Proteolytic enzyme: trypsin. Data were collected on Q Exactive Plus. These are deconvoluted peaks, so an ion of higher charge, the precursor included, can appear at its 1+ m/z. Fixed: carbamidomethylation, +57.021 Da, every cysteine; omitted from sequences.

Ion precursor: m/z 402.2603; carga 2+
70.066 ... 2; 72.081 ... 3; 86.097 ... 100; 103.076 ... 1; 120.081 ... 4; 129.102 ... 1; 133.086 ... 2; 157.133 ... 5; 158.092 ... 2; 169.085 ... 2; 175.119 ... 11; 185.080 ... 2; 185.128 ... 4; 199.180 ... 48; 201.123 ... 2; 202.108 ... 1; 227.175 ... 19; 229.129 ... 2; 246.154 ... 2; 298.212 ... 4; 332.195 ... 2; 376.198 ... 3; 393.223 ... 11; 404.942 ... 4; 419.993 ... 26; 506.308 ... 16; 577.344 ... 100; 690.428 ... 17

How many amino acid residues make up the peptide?
The peptide is 7 residues long.

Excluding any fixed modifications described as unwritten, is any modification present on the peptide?
Modifications to report: none.

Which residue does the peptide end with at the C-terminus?
The residue is arginine (R).

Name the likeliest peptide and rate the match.
* LLALFAR | near certain, 99%

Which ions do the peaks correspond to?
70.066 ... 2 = ?; 72.081 ... 3 = ?; 86.097 ... 100 = Imm-L/I; 103.076 ... 1 = ?; 120.081 ... 4 = Imm-F; 129.102 ... 1 = ?; 133.086 ... 2 = ?; 157.133 ... 5 = LA-CO internal; 158.092 ... 2 = y1-NH3; 169.085 ... 2 = ?; 175.119 ... 11 = y1; 185.080 ... 2 = ?; 185.128 ... 4 = LA internal; 199.180 ... 48 = a2; 201.123 ... 2 = ?; 202.108 ... 1 = ?; 227.175 ... 19 = b2; 229.129 ... 2 = y2-NH3; 246.154 ... 2 = y2; 298.212 ... 4 = b3; 332.195 ... 2 = ALF internal; 376.198 ... 3 = y3-NH3; 393.223 ... 11 = y3; 404.942 ... 4 = ?; 419.993 ... 26 = ?; 506.308 ... 16 = y4; 577.344 ... 100 = y5; 690.428 ... 17 = y6

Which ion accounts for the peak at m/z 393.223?
The peak at m/z 393.223 is y3: the last 3 residues (FAR), charge 1+.

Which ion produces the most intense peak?
m/z 86.097 corresponds to Imm-L/I, i.e. the immonium ion of leucine or isoleucine.

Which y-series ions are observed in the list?
y1, y2, y3, y4, y5 and y6.

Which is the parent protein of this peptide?
Amidase (aam_2, A0A0F6RUT0), residues 12 to 18 (not unique: other genes encoding it, 8).